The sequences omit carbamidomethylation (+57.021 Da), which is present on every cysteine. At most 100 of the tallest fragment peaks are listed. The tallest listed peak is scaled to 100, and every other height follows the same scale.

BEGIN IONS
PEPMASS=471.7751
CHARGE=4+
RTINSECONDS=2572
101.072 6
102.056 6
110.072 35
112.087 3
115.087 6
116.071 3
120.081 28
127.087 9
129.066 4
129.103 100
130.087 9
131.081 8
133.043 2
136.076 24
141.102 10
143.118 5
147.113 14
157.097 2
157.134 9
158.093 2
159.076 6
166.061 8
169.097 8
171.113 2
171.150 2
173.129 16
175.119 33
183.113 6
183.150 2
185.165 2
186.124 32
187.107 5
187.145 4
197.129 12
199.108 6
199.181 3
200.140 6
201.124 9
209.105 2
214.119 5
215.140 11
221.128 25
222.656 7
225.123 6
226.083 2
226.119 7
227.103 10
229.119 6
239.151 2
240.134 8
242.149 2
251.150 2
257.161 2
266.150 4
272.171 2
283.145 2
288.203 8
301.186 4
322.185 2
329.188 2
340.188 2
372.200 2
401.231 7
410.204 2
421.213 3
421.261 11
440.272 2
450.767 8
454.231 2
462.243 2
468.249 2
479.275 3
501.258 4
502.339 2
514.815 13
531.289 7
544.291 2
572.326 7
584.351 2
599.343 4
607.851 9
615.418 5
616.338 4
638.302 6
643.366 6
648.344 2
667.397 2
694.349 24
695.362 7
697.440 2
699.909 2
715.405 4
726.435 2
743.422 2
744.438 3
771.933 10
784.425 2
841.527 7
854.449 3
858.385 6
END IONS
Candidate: GVGKGSLAADKVVEEIRR (confidence 90%)
Modified residues: none | Precursor error: +6.6 ppm | From protein: Peroxisomal multifunctional enzyme type 2 (HSD17B4, P51659) | Observed mass: 1883.071 Da | Residues whose order the peaks leave open: G1-V2, V13-E15, I16-R17
Annotated peaks: a2 (129.103), y1 (175.119), a3 (186.124), y8 2+ (514.815), y14 2+ (771.933), y10 2+ (607.851), y7 2+ (450.767), y3 2+ (222.656), y9 2+ (572.326), y6 2+ (401.231), E immonium (102.056), y11 2+ (643.366), b3 (214.119), R-NH3 immonium (112.087), b2 (157.097), y6-NH3 (784.425), y12 2+ (699.909), y13 2+ (743.422), y1-NH3 (158.093)

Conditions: The sample derives from Homo sapiens. Recorded for this sample: material: primary fibroblasts; treatment: untreated control; extract: nuclear protein fraction; method: LC-MS/MS Q Exactive, data-dependent, label-free. The digesting enzyme was trypsin. The technique used to fragment the peptides was HCD.